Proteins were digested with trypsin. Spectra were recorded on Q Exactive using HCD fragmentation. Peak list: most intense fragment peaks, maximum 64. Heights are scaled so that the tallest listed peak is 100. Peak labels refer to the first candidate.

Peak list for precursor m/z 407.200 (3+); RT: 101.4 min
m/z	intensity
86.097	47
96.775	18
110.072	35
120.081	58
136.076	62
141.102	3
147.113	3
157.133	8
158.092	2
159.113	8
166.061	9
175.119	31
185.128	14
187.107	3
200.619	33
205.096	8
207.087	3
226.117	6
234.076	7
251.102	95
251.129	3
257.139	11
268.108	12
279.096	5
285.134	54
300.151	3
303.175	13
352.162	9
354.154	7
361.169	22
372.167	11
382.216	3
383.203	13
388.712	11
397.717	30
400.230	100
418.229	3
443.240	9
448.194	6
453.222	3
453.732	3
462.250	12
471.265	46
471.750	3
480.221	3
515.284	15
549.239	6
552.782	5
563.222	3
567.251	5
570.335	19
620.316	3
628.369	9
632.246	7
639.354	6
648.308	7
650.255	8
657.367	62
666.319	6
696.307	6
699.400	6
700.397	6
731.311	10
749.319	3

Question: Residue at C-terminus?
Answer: Arginine, symbol R.

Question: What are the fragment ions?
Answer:
| m/z | ion |
|---|---|
| 175.119 | y1 |
| 303.175 | y2 |
| 400.230 | y3 |
| 200.619 | y3^2+ |
| 471.265 | y4 |
| 570.335 | y5 |
| 657.367 | y6 |
| 397.717 | y7^2+ |
| 552.782 | y9^2+ |
| 279.096 | b2 |
| 563.222 | b4 |
| 650.255 | b5 |
| 749.319 | b6 |
| 158.092 | y1-NH3 |
| 382.216 | y3-H2O |
| 383.203 | y3-NH3 |
| 639.354 | y6-H2O |
| 388.712 | y7-H2O^2+ |
| 462.250 | y8-H2O^2+ |
| 632.246 | b5-H2O |
| 731.311 | b6-H2O |
| 251.102 | a2 |
| 159.113 | int. SV-CO |
| 187.107 | int. SV |
| 226.117 | int. PQ |
| 257.139 | int. FH-CO |
| 285.134 | int. FH |
| 354.154 | int. FHS-H2O |
| 372.167 | int. FHS |
| 448.194 | int. YFH |
| 110.072 | imm(H) |
| 120.081 | imm(F) |
| 136.076 | imm(Y) |

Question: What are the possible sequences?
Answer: N[+0.9840]YFHSVAPQR [99%]

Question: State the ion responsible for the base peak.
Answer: Peak m/z 400.230 -> y3: the last 3 residues (PQR), charge 1+.

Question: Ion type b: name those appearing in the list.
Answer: b2, b4, b5 and b6.

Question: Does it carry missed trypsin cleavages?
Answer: Zero.